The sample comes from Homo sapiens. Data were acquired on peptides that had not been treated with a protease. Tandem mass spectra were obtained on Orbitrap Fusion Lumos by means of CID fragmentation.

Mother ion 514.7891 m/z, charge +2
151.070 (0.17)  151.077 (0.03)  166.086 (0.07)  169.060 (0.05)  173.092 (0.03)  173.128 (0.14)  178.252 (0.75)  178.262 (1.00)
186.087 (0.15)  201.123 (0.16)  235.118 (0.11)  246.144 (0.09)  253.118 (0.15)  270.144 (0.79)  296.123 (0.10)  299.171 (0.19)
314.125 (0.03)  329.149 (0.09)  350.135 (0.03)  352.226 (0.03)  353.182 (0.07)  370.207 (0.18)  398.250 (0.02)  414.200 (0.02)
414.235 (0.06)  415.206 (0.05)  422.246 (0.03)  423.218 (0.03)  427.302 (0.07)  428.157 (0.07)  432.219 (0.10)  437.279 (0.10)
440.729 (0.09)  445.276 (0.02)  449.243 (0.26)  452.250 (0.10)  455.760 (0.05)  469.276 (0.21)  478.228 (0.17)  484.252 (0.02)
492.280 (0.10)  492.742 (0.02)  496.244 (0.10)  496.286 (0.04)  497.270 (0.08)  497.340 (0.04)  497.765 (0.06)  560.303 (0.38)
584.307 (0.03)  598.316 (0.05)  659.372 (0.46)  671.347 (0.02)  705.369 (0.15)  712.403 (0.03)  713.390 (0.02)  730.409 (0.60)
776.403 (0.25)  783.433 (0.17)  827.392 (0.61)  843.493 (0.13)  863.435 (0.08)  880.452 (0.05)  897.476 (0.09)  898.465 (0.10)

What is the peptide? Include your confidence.
ANIAVDKANL
Reliability: firm
Alternatives: none found

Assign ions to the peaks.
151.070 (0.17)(n/a)  151.077 (0.03)(n/a)  166.086 (0.07)(n/a)  169.060 (0.05)(b2-NH3)  173.092 (0.03)(n/a)  173.128 (0.14)(n/a)  178.252 (0.75)(n/a)  178.262 (1.00)(n/a)
186.087 (0.15)(b2)  201.123 (0.16)(n/a)  235.118 (0.11)(n/a)  246.144 (0.09)(y2)  253.118 (0.15)(n/a)  270.144 (0.79)(n/a)  296.123 (0.10)(n/a)  299.171 (0.19)(b3)
314.125 (0.03)(n/a)  329.149 (0.09)(n/a)  350.135 (0.03)(n/a)  352.226 (0.03)(n/a)  353.182 (0.07)(b4-NH3)  370.207 (0.18)(b4)  398.250 (0.02)(n/a)  414.200 (0.02)(n/a)
414.235 (0.06)(AVDK internal)  415.206 (0.05)(n/a)  422.246 (0.03)(y8++)  423.218 (0.03)(n/a)  427.302 (0.07)(n/a)  428.157 (0.07)(n/a)  432.219 (0.10)(n/a)  437.279 (0.10)(n/a)
440.729 (0.09)(b9-NH3++)  445.276 (0.02)(y4)  449.243 (0.26)(b9++)  452.250 (0.10)(b5-NH3)  455.760 (0.05)(n/a)  469.276 (0.21)(b5)  478.228 (0.17)(n/a)  484.252 (0.02)(n/a)
492.280 (0.10)(n/a)  492.742 (0.02)(n/a)  496.244 (0.10)(n/a)  496.286 (0.04)(n/a)  497.270 (0.08)(n/a)  497.340 (0.04)(n/a)  497.765 (0.06)(n/a)  560.303 (0.38)(y5)
584.307 (0.03)(b6)  598.316 (0.05)(n/a)  659.372 (0.46)(y6)  671.347 (0.02)(n/a)  705.369 (0.15)(n/a)  712.403 (0.03)(b7)  713.390 (0.02)(n/a)  730.409 (0.60)(y7)
776.403 (0.25)(n/a)  783.433 (0.17)(b8)  827.392 (0.61)(n/a)  843.493 (0.13)(y8)  863.435 (0.08)(n/a)  880.452 (0.05)(b9-NH3)  897.476 (0.09)(b9)  898.465 (0.10)(n/a)

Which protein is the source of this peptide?
HLA class II histocompatibility antigen, DR alpha chain (HLA-DRA, P01903), residues 86 to 95.